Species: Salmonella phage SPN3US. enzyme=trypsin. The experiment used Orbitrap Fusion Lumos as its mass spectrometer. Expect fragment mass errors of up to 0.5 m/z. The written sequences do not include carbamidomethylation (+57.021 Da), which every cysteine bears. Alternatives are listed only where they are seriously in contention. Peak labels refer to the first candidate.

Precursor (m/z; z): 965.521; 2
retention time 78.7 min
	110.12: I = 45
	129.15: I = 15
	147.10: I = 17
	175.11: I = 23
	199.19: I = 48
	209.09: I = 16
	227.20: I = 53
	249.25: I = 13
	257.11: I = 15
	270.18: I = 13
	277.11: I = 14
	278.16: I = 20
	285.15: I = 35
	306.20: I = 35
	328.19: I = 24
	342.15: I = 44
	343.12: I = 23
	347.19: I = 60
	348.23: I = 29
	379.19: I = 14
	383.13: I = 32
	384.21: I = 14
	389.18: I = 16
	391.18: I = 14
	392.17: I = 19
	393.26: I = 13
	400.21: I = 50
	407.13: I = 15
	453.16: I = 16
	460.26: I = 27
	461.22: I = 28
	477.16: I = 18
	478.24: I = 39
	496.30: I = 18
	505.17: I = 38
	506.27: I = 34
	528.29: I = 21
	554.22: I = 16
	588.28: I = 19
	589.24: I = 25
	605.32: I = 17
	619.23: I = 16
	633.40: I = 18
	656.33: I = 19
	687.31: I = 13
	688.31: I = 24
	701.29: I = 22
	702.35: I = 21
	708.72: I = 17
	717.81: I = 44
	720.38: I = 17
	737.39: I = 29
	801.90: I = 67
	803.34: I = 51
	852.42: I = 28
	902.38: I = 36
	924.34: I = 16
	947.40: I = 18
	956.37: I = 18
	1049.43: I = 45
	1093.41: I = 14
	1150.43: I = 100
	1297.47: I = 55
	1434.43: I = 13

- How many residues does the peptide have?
  16 residues.

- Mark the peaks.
    175.11 y1 +R
  400.21 y3 +PQ
  528.29 y4 +Q
  656.33 y5 +Q
  803.34 y6 +F
  902.38 y7 +V
  1049.43 y8 +F
  1150.43 y9 +T
  1297.47 y10 +F
  1434.43 y11 +H
  717.81 y11(2+)
  801.90 y13(2+) +PA
  852.42 y14(2+) +T
  227.20 b2 +LL
  328.19 b3 +T
  496.30 b5 +PA
  633.40 b6 +H
  285.15 y2-H2O
  209.09 b2-H2O
  407.13 b4-H2O
  478.24 b5-H2O
  199.19 a2
  605.32 a6
  956.37 prec-H2O(2+)
  110.12 immonium H

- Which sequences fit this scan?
  LLTPAHFTFVFQQPQR
Probability correct: 99%
Not ruled out: -

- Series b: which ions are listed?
  b2, b3, b5 and b6.

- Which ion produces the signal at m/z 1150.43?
  What appears at m/z 1150.43 is y9, namely the last 9 residues (TFVFQQPQR), charge 1+.